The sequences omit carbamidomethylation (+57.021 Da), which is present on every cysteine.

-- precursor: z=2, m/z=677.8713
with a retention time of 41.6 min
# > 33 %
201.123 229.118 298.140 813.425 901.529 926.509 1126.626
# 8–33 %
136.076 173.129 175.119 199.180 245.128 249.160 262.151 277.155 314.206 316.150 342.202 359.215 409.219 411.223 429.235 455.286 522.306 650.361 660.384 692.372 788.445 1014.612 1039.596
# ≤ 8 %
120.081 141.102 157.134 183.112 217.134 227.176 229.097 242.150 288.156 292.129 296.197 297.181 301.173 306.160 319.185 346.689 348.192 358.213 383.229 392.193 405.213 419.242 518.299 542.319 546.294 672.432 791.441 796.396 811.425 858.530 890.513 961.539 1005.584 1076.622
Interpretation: DLSLLYQLFSR 0.99
Modified residues: none | Error: -0.9 ppm | Share of listed intensity explained: 70% | Species: Homo sapiens | Measured neutral mass: 1353.728 Da
Marked peaks:
y6 813.425
a2 201.123
b2 229.118
y7 926.509
b3-H2O 298.140
y9 1126.626
y5 650.361
b4-H2O 411.223
b3 316.150
y8 1039.596
y4 522.306
int. LY-CO 249.160
y3 409.219
Y immonium 136.076
y1 175.119
y2 262.151
int. LL-CO 199.180
int. LY 277.155
b4 429.235
int. LSL 314.206
F immonium 120.081
int. LL 227.176
int. YQ 292.129
int. LLYQ 518.299
int. LYQ 405.213
b5 542.319
int. QL 242.150
int. LSL-H2O 296.197
int. LFS 348.192
a3 288.156
y3-NH3 392.193
y6-NH3 796.396

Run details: The specimen is from Homo sapiens. Recorded for this sample: run type: fraction series; strain: Hep3B; material: cells; health: hepatocellular carcinoma; method: Q Exactive, data-dependent LC-MS/MS; fraction: fraction 21. Tandem mass spectra were obtained by HCD.